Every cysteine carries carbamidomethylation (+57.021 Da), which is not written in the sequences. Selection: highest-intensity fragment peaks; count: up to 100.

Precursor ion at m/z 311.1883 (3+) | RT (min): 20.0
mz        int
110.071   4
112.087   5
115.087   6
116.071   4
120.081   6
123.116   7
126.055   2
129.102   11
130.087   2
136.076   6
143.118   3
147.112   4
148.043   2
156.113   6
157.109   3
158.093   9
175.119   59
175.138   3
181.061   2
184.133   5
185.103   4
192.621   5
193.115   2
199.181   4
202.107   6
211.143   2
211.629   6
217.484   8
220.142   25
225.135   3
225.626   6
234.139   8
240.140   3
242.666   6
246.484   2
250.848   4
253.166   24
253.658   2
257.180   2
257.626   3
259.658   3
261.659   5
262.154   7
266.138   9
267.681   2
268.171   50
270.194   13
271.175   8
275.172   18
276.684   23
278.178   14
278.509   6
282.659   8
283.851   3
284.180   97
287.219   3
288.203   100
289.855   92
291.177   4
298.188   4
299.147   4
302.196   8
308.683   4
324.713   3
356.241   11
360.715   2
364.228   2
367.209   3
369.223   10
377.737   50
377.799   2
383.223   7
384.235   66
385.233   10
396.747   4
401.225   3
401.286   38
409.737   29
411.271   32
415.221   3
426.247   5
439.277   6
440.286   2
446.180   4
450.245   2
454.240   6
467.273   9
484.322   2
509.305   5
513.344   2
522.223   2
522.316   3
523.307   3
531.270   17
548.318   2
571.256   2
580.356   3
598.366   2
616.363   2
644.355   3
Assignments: y1 +R at 175.12, y2 +I at 288.20, y3 +L at 401.29, y4 +M[Oxidation] at 548.32, y6^2 +RN at 409.74, b2 +LR at 270.19, b3 +N at 384.24, b3^2 at 192.62, b4 +M[Oxidation] at 531.27, b4^2 at 266.14, b5 +L at 644.36, y1-H2O at 157.11, y1-NH3 at 158.09, y2-NH3 at 271.18, y4-CH4SO at 484.32, y5-CH4SO at 598.37, y6-CH4SO^2 at 377.74, y6-NH3^2 at 401.23, b2-NH3 at 253.17, b3-NH3 at 367.21, b4-CH4SO at 467.27, b4-NH3^2 at 257.63, b5-CH4SO at 580.36, a3 at 356.24, a5 at 616.36, prec-CH4SO^3 at 289.86, immonium R-NH3 at 112.09
Possible sequences:
  LRNM[Oxidation]LIR - 99%
Monoisotopic mass: 930.5433 Da
Error: -0.3 ppm
Share of listed intensity explained: 51%
Backbone bonds with an ion: 6 of 6

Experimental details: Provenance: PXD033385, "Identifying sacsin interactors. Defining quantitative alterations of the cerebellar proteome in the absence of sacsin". The study's record names Homo sapiens and Mus musculus. Sample conditions: strain: C57BL/6; material: cerebellum; genotype: wild type; extract: whole tissue lysate (8 M urea); method: Orbitrap Exploris 480. The protein sample was treated with trypsin for digestion. Dissociation method: HCD.